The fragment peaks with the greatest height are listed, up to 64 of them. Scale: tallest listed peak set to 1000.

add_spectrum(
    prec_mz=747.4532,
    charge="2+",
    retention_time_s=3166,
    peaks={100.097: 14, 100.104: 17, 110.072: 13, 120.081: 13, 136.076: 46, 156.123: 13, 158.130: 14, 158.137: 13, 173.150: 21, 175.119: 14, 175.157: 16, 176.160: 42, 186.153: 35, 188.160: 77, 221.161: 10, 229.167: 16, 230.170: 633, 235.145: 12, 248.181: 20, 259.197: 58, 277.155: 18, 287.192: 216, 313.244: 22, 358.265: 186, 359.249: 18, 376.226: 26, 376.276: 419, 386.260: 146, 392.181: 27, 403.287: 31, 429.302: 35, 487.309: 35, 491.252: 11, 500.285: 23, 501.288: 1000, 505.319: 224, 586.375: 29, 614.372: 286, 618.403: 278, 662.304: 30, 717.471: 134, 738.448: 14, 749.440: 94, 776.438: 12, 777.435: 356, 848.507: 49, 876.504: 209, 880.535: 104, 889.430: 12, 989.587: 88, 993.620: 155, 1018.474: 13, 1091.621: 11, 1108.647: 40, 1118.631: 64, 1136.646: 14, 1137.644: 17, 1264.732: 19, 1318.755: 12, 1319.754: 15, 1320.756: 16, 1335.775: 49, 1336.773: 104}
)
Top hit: (tmt)-GVDLYVLEK(tmt)
Est. probability: 99%
Mass error: +0.8 ppm
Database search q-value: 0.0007
Neutral mass: 1492.892 Da
Order not fixed by the main ion series: none
Peak assignments: 136.076 Y immonium, 230.170 whole tag, 259.197 a1, 277.155 int(LY), 287.192 b1, 358.265 a2, 359.249 y1-17, 376.226 int(LYV), 376.276 y1, 386.260 b2, 392.181 int(DLY), 487.309 y2-18, 491.252 int(VDLY), 501.288 b3, 505.319 y2, 586.375 a4, 614.372 b4, 618.403 y3, 717.471 y4, 738.448 p-18(2+), 749.440 a5, 777.435 b5, 848.507 a6, 876.504 b6, 880.535 y5, 989.587 b7, 993.620 y6, 1091.621 y7-17, 1108.647 y7, 1118.631 b8

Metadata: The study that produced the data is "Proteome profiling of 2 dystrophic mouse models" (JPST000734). The sample was prepared from Mus musculus. Sample details: strain: C57BL/6 background; material: tibialis anterior muscle; health: mixed: healthy and Duchenne muscular dystrophy models; time: 16 weeks of age; multiplexed genotypes: wild type, mdx, mdx52 (3 mice each); fraction: IEF fraction 43. Protease for the digest: trypsin. Acquisition: HCD on Q Exactive.